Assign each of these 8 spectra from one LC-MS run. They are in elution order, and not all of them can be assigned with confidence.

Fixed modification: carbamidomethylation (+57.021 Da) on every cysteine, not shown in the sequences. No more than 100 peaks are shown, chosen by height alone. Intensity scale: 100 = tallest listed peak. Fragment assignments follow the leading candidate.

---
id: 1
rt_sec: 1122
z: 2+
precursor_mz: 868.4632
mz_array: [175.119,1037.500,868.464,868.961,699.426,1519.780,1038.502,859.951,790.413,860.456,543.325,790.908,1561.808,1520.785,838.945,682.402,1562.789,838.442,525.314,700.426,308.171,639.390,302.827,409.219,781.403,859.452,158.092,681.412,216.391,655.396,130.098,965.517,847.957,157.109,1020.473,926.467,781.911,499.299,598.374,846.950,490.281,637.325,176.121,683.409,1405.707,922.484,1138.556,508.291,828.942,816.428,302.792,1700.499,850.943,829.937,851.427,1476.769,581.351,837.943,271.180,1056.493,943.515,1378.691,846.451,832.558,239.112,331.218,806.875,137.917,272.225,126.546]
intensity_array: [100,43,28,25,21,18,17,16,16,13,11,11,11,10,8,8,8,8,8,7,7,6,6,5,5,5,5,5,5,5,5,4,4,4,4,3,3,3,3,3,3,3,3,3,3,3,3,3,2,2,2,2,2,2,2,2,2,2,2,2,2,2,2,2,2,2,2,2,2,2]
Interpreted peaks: -
Match: not identified

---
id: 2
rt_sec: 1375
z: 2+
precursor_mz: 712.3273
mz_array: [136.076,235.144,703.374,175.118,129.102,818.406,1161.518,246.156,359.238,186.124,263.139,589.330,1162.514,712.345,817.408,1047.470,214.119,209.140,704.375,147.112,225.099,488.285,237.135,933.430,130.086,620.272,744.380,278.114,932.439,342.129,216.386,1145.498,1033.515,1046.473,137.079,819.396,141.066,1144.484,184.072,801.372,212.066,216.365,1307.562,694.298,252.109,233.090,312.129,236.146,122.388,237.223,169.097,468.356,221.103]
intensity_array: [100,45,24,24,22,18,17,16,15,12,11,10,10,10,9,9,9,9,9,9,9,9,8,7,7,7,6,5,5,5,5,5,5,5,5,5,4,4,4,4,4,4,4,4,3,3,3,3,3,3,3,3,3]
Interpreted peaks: 136.08 imm(Y), 137.08 imm(Y) iso1, 175.12 y1, 235.14 a2, 236.15 a2 iso1, 246.16 y2, 263.14 b2, 278.11 YN internal, 359.24 y3, 488.29 y4, 589.33 y5, 703.37 y6, 704.38 y6 iso1, 801.37 y7-17, 818.41 y7, 933.43 y8, 1047.47 y9, 1144.48 y10-17, 1145.50 y10-17 iso1, 1161.52 y10, 1162.51 y10 iso1, 1307.56 y11-17
Match: VYNNDN[Deamidated]NTEIAR
Estimated probability: 95%
Molecular formula: C58H90N18O24 | Bonds covered: 10 of 11

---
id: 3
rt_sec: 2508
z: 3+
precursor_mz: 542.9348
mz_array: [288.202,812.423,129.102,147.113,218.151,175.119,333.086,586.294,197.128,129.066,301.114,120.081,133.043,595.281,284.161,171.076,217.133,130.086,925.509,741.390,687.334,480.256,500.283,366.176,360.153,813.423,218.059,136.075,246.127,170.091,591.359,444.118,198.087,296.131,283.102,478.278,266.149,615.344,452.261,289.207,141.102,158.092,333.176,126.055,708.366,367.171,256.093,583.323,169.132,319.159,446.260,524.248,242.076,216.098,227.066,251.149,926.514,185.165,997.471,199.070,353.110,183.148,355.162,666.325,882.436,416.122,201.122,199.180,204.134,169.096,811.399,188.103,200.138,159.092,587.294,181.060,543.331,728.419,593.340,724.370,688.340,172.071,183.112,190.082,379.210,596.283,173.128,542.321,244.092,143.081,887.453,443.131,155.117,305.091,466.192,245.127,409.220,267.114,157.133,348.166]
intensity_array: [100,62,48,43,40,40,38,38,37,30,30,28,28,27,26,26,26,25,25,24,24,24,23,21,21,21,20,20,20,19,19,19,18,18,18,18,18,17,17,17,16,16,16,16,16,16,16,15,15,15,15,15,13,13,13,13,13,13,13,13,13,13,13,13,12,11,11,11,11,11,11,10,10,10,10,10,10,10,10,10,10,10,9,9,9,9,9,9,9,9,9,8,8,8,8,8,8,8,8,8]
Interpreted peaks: 120.08 imm(F), 158.09 y1-17, 175.12 y1, 188.10 a2, 198.09 b2-18, 199.07 b2-17, 216.10 b2, 288.20 y2, 289.21 y2 iso1, 366.18 b4-18, 500.28 y4, 724.37 y6, 811.40 y7, 882.44 y8, 997.47 y9
Match: QSPAPFDASSHPDIR with an M+2 precursor
Estimated probability: 90%
Molecular formula: C70H105N21O24 | Bonds covered: 8 of 14

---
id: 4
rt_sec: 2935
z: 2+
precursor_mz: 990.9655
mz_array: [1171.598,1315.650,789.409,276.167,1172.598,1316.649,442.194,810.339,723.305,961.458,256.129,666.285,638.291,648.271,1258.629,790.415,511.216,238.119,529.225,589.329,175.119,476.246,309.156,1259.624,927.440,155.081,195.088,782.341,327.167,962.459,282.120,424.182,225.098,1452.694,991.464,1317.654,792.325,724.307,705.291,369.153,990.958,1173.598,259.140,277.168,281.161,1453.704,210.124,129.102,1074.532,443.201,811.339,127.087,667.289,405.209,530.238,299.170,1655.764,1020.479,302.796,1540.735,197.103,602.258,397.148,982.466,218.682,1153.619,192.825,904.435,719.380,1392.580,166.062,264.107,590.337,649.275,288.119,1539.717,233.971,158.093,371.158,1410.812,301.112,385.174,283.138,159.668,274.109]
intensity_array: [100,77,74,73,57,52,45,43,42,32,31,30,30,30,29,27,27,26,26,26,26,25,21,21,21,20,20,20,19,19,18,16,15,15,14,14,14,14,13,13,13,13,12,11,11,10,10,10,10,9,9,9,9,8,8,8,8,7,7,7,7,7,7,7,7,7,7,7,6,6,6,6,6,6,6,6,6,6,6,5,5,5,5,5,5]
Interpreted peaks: 127.09 a2, 155.08 b2, 158.09 y1-17, 175.12 y1, 195.09 HG internal, 197.10 SH-28 internal, 225.10 SH internal, 238.12 b3-18, 256.13 b3, 259.14 y2-17, 264.11 SHG-18 internal, 276.17 y2, 277.17 y2 iso1, 282.12 SHG internal, 288.12 TAD internal, 299.17 a4, 309.16 b4-18, 327.17 b4, 369.15 SHGS internal, 397.15 DSHG internal, 405.21 y3, 424.18 b5-18, 442.19 b5, 443.20 b5 iso1, 476.25 y4, 511.22 b6-18, 529.23 b6, 589.33 y5, 590.34 y5 iso1, 638.29 a7, 648.27 b7-18, 649.28 b7-18 iso1, 666.29 b7, 667.29 b7 iso1, 705.29 b8-18, 723.31 b8, 724.31 b8 iso1, 782.34 a9, 789.41 y7, 790.42 y7 iso1, 792.33 b9-18, 810.34 b9, 811.34 b9 iso1, 904.44 y8, 961.46 y9, 962.46 y9 iso1, 1020.48 b11, 1074.53 y10, 1171.60 y11, 1172.60 y11 iso1, 1173.60 y11 iso2, 1258.63 y12, 1259.62 y12 iso1, 1315.65 y13, 1316.65 y13 iso1, 1317.65 y13 iso2, 1452.69 y14, 1453.70 y14 iso1
Match: [Delta:H(2)C(2)]-AGTADSHGSPLGDAEIAETR
Estimated probability: 90%
Bonds covered: 17 of 19

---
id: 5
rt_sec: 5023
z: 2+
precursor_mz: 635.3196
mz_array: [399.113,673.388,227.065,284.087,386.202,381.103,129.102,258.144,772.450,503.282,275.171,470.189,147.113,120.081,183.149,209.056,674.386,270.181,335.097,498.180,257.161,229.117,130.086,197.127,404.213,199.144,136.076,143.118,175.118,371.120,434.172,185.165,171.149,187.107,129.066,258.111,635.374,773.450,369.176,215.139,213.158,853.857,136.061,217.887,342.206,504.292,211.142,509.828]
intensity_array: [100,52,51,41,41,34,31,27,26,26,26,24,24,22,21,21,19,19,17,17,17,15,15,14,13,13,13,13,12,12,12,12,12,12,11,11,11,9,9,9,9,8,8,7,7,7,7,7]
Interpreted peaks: 129.10 y1-18, 130.09 y1-17, 147.11 y1, 171.15 VV-28 internal, 185.17 IV-28 internal, 199.14 VV internal, 209.06 b2-18, 213.16 IV internal, 227.07 b2, 229.12 VE internal, 257.16 y2-18, 258.14 y2-17, 270.18 VGI internal, 275.17 y2, 284.09 b3, 371.12 a4, 381.10 b4-18, 386.20 y3-18, 399.11 b4, 404.21 y3, 470.19 a5, 498.18 b5, 503.28 y4, 673.39 y6, 674.39 y6 iso1, 772.45 y7, 773.45 y7 iso1
Match: EN[Ammonia-loss]GDVVGIVEQK
Estimated probability: 75%

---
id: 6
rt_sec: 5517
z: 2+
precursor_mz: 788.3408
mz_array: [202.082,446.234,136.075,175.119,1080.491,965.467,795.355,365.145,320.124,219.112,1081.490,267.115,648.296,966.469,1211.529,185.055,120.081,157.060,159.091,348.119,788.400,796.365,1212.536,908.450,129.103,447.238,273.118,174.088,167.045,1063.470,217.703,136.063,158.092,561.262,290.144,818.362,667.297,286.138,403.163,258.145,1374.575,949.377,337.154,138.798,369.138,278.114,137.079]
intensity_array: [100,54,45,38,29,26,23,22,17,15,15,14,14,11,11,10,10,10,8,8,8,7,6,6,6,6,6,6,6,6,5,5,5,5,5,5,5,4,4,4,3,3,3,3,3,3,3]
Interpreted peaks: 120.08 imm(F), 136.08 imm(Y), 137.08 imm(Y) iso1, 158.09 y1-17, 174.09 a2, 175.12 y1, 185.06 b2-17, 202.08 b2, 273.12 y2-17, 278.11 NY internal, 286.14 N[Deamidated]GI internal, 290.14 y2, 337.15 a3, 348.12 b3-17, 365.15 b3, 446.23 y4, 447.24 y4 iso1, 561.26 y5, 648.30 y6, 795.36 y7, 796.37 y7 iso1, 908.45 y8, 965.47 y9, 966.47 y9 iso1, 1063.47 y10-17, 1080.49 y10, 1081.49 y10 iso1, 1211.53 y11, 1212.54 y11 iso1
Match: SNYMN[Deamidated]GIFSDGVDR
Estimated probability: 99%
Molecular formula: C66H98N18O25S | Bonds covered: 11 of 13

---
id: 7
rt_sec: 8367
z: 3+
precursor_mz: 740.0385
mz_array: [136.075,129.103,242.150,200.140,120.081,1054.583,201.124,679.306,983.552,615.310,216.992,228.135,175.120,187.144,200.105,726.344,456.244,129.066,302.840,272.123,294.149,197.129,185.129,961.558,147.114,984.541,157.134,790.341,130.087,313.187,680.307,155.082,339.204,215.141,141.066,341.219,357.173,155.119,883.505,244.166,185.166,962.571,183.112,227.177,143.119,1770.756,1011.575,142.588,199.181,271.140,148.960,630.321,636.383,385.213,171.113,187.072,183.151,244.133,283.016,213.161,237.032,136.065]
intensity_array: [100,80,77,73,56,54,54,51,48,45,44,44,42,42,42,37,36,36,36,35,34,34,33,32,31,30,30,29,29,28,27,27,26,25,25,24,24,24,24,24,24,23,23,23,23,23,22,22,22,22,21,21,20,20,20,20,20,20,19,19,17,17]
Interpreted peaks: 129.07 b2, 129.10 y1-18, 130.09 y1-17, 147.11 y1, 242.15 b3, 294.15 y2, 341.22 b4, 456.24 b5, 615.31 y6-64, 679.31 y6, 680.31 y6 iso1, 790.34 y7-17
Match: AGLVDILGTN[Deamidated]GVSNVQGEAQM[Oxidation]K
Estimated probability: 75%
Alternatives: AGLVDILGTNGVSN[Deamidated]VQGEAQM[Oxidation]K (prob. 15%)

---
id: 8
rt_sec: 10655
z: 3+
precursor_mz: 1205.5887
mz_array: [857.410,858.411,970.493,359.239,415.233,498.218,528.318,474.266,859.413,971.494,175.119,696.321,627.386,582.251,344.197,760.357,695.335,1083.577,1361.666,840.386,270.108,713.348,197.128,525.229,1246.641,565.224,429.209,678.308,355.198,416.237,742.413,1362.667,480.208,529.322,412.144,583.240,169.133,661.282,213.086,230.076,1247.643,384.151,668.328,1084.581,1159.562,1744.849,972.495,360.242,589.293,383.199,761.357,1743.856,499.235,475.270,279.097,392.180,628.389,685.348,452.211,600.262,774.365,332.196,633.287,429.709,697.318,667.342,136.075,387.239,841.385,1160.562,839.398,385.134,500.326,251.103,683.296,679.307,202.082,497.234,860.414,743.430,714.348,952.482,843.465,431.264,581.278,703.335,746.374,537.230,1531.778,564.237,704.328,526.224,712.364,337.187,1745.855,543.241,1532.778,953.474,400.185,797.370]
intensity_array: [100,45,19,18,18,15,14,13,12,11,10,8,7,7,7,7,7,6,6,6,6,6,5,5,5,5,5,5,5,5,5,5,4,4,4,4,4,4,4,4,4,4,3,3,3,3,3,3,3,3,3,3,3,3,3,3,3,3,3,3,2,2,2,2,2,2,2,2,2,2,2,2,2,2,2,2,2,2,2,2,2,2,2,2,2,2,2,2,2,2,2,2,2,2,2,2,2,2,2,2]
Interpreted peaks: 136.08 imm(Y), 169.13 PV-28 internal, 175.12 y1, 197.13 PV internal, 202.08 NS internal, 213.09 DP internal, 230.08 NN[Deamidated] internal, 251.10 DY-28 internal, 270.11 PDG internal, 279.10 DY internal, 332.20 FAI internal, 344.20 PVF internal, 359.24 y3, 360.24 y3 iso1, 384.15 PGND internal, 385.13 DPDG internal, 392.18 IDY internal, 400.19 NN[Deamidated]LG internal, 412.14 b4-18, 415.23 PVFA internal, 416.24 PVFA internal iso1, 429.21 y8^2, 429.71 y8^2 iso1, 431.26 VFAI internal, 474.27 y4, 475.27 y4 iso1, 498.22 PDGID internal, 525.23 b5-18, 528.32 PVFAI internal, 529.32 PVFAI internal iso1, 543.24 b5, 582.25 b6-18, 583.24 b6-17, 589.29 y5, 600.26 b6, 627.39 PVFAIV internal, 628.39 PVFAIV internal iso1, 661.28 PDGIDY internal, 685.35 a7, 695.34 b7-18, 696.32 b7-17, 697.32 b7-17 iso1, 703.34 y6, 713.35 b7, 714.35 b7 iso1, 760.36 y7, 761.36 y7 iso1, 839.40 y8-18, 840.39 y8-17, 841.39 y8-17 iso1, 857.41 y8, 858.41 y8 iso1, 859.41 y8 iso2, 860.41 y8 iso3, 952.48 y9-18, 970.49 y9, 971.49 y9 iso1, 972.50 y9 iso2, 1083.58 y10, 1084.58 y10 iso1, 1246.64 y11, 1247.64 y11 iso1, 1361.67 y12, 1362.67 y12 iso1, 1531.78 y14, 1532.78 y14 iso1, 1743.86 y16, 1744.85 y16 iso1, 1745.86 y16 iso2
Match: EANN[Deamidated]LGIPVFAIVDTNSDPDGIDYIIPGNDDAIR
Estimated probability: 50%
Alternatives: EAN[Deamidated]NLGIPVFAIVDTNSDPDGIDYIIPGNDDAIR (prob. 50%)

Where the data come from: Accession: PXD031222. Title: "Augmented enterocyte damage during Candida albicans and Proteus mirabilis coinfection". Species in the dataset: Candida albicans and Proteus mirabilis HI4320. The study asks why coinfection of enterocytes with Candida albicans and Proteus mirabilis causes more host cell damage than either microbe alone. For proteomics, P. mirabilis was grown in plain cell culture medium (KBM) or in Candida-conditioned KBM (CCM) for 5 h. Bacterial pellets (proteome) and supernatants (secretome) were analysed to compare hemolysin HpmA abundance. Recorded for this sample: strain: HI4320; medium: KBM cell culture medium; treatment: none (unconditioned medium); time: 5 h. The enzyme used for digestion was trypsin. The measurements were made on Q Exactive HF.